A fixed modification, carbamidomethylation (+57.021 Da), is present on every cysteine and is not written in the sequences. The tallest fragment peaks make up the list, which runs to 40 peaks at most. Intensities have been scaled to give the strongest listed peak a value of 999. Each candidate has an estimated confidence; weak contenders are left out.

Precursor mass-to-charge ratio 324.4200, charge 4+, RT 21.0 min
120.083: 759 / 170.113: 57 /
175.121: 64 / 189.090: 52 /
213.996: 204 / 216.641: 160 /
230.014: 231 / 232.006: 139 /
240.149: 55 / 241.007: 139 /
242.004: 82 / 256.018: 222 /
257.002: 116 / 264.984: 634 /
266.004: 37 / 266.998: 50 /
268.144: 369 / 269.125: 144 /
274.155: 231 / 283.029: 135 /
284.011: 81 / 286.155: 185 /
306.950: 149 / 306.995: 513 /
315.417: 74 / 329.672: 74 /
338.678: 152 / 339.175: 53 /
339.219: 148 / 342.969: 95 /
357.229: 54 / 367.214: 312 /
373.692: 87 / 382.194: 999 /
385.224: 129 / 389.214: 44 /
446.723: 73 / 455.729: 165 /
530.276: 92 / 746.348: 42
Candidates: {"ERVFSEDRTR": "almost certain"}
Modified residues: none
Precursor error: +6.4 ppm
Backbone bonds with an ion: 8 of 9
Protein's organism: Homo sapiens
Explained peaks: 120.083 (imm(F)) | 175.121 (y(1)) | 216.641 (y(3)^2+) | 268.144 (b(2)-H2O) | 269.125 (b(2)-NH3) | 274.155 (y(4)^2+) | 286.155 (b(2)) | 329.672 (y(5)-H2O^2+) | 338.678 (y(5)^2+) | 357.229 (a(3)) | 367.214 (b(3)-H2O) | 382.194 (y(6)^2+) | 385.224 (b(3)) | 389.214 (y(9)^3+) | 446.723 (y(7)-H2O^2+) | 455.729 (y(7)^2+) | 530.276 (y(4)-NH3) | 746.348 (y(6)-NH3)

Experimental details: Sample from Homo sapiens. The protease used was trypsin. Fragmentation by HCD.